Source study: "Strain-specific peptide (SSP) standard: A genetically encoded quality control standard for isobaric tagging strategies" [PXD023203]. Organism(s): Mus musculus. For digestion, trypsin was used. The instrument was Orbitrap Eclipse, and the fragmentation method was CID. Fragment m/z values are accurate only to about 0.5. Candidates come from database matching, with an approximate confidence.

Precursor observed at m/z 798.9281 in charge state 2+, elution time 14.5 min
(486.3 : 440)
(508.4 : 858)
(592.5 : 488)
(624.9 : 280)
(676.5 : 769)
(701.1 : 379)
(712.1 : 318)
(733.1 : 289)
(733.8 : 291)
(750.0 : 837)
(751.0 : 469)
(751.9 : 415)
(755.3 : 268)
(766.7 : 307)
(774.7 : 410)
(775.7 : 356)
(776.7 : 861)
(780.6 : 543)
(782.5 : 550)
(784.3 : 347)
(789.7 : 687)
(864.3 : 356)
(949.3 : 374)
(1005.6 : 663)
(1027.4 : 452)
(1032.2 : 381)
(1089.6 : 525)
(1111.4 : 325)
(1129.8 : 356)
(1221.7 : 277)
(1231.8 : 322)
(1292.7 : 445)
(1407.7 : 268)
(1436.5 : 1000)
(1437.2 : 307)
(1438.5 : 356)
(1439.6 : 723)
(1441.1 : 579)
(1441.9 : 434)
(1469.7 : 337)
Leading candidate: (tmtpro)-S(fo)GDGGSAGPAGK(tmtpro) (prob. 0.35)
Measured neutral mass: 1595.842 Da
Assigned peaks:
(486.3 : 440) none
(508.4 : 858) y2
(592.5 : 488) b3
(624.9 : 280) none
(676.5 : 769) y4
(701.1 : 379) none
(712.1 : 318) none
(733.1 : 289) none
(733.8 : 291) none
(750.0 : 837) none
(751.0 : 469) none
(751.9 : 415) none
(755.3 : 268) none
(766.7 : 307) none
(774.7 : 410) none
(775.7 : 356) none
(776.7 : 861) none
(780.6 : 543) none
(782.5 : 550) none
(784.3 : 347) none
(789.7 : 687) parent-H2O++
(864.3 : 356) b7
(949.3 : 374) none
(1005.6 : 663) y9
(1027.4 : 452) none
(1032.2 : 381) none
(1089.6 : 525) b10
(1111.4 : 325) none
(1129.8 : 356) none
(1221.7 : 277) none
(1231.8 : 322) none
(1292.7 : 445) none
(1407.7 : 268) none
(1436.5 : 1000) none
(1437.2 : 307) none
(1438.5 : 356) none
(1439.6 : 723) none
(1441.1 : 579) none
(1441.9 : 434) none
(1469.7 : 337) none